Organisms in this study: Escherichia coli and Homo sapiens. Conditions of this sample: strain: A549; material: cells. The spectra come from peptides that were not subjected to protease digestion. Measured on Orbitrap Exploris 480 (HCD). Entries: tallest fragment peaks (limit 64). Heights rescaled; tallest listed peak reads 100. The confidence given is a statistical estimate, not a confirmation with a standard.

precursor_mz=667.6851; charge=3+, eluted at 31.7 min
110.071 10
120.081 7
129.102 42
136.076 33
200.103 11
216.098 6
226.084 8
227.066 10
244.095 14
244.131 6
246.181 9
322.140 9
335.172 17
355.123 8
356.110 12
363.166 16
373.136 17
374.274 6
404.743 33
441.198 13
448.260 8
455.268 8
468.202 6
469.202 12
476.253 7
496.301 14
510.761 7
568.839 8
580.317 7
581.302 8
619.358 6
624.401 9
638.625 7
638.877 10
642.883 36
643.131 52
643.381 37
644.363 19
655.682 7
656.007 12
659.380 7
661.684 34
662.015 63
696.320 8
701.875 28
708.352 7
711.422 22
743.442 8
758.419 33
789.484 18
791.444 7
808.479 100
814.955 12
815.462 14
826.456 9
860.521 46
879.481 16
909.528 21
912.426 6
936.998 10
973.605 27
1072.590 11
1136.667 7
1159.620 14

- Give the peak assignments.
  496.301 y4+, 624.401 y5+ +K, 711.422 y6+ +S, 808.479 y7+ +P, 404.743 y7++, 909.528 y8+ +T, 455.268 y8++, 1072.590 y9+ +Y, 1159.620 y10+ +S, 580.317 y10++, 644.363 y11++ +K, 701.875 y12++ +D, 758.419 y13++ +I, 814.955 y14++ +I, 879.481 y15++ +E, 936.998 y16++ +D, 244.095 b2+ +QD, 373.136 b3+ +E, 226.084 b2-H2O+, 227.066 b2-NH3+, 355.123 b3-H2O+, 356.110 b3-NH3+, 696.320 b6-H2O+, 912.426 b8-NH3+, 216.098 a2+, 661.684 prec-H2O+++, 662.015 prec-NH3+++, 244.131 internal DK, 110.071 imm. H, 136.076 imm. Y, 815.462 y14++ 13C

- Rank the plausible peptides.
  QDEIIDKSYTPSKIRHA (prob. 0.99)
Probable second peptide in the scan: AGAYIASQTVKKV, charge 2, m/z 668.39; its peaks: 200.103 b3+, 246.181 y2+, 363.166 b4+, 374.274 y3+, 476.253 b5+, 789.484 y7+, 860.521 y8+, 973.605 y9+, 1136.667 y10+